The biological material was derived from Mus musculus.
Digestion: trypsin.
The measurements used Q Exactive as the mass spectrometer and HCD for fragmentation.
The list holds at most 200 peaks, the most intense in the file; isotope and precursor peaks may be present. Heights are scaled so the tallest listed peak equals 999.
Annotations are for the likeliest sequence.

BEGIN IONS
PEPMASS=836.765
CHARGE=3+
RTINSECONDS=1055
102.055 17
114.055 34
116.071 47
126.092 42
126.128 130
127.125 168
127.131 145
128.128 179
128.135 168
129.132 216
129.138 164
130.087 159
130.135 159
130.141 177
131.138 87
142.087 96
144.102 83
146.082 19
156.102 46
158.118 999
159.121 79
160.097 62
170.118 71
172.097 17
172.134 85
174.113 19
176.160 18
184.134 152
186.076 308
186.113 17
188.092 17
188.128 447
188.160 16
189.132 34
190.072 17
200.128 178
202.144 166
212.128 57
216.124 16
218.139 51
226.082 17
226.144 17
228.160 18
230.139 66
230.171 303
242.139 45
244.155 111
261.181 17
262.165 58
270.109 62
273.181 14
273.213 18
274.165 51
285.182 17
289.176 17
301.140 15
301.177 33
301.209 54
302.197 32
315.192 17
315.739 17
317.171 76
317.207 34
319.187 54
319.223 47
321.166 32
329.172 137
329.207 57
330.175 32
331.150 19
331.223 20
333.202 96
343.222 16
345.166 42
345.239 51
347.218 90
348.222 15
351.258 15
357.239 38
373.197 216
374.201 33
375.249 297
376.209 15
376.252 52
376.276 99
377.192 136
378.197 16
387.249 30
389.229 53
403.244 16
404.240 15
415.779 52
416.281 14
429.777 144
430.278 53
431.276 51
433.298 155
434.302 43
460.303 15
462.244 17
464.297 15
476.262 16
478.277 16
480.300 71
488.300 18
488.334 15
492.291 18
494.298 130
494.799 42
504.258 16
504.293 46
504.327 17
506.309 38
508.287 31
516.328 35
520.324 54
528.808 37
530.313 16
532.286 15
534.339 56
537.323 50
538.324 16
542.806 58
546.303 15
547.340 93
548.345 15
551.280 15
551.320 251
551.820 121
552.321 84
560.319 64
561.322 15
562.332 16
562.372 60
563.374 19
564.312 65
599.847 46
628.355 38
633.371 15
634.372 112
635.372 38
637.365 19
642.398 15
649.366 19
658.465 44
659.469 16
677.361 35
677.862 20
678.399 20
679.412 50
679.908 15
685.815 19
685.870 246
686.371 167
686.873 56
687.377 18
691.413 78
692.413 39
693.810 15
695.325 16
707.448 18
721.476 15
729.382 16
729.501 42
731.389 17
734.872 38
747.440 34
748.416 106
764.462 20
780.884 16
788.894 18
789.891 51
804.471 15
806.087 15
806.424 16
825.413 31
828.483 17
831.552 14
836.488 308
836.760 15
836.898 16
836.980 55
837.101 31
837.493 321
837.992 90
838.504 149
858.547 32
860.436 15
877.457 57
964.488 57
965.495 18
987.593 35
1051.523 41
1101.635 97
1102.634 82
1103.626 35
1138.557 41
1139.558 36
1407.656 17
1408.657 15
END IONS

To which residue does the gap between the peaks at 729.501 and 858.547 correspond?
The gap comes to 129.046. The residue that fits is glutamate (E), residue mass 129.043.

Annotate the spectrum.
imm E (102.055); tag reporter (126.128); tag reporter (127.125); tag reporter (127.131); tag reporter (128.128); tag reporter (128.135); tag reporter (129.132); tag reporter (129.138); tag reporter (130.135); tag reporter (130.141); tag reporter (131.138); tag ion (230.171); internal PGD (270.109); a1 (273.213); b1 (301.209); y1 (376.276); b4^2 (429.777); b4^2 M+1 (430.278); y2 (433.298); y2 M+1 (434.302); b5^2 (494.298); b5^2 M+1 (494.799); y3-17 (530.313); b6-17^2 (542.806); y3 (547.340); y3 M+1 (548.345); b6^2 (551.320); b6^2 M+1 (551.820); b6^2 M+2 (552.321); b7^2 (599.847); b8^2 (628.355); y4 (634.372); y4 M+1 (635.372); b2 (658.465); b2 M+1 (659.469); b9-17^2 (677.361); b9-17^2 M+1 (677.862); b9^2 (685.870); b9^2 M+1 (686.371); b9^2 M+2 (686.873); b9^2 M+3 (687.377); y12-18^2 (695.325); b10^2 (729.382); b3 (729.501); y5-17 (731.389); y5 (748.416); parent^3 (836.760); parent^3 M+1 (837.101); b4 (858.547); y6-17 (860.436); y6 (877.457); y7 (964.488); y7 M+1 (965.495); b5 (987.593); y8 (1051.523); b6 (1101.635); b6 M+1 (1102.634); y9 (1138.557); y9 M+1 (1139.558); y12 (1407.656); y12 M+1 (1408.657)

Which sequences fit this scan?
[TMT6plex]-AK[TMT6plex]AEENPGDSSSENSNGK[TMT6plex]
Confidence in the match: 99%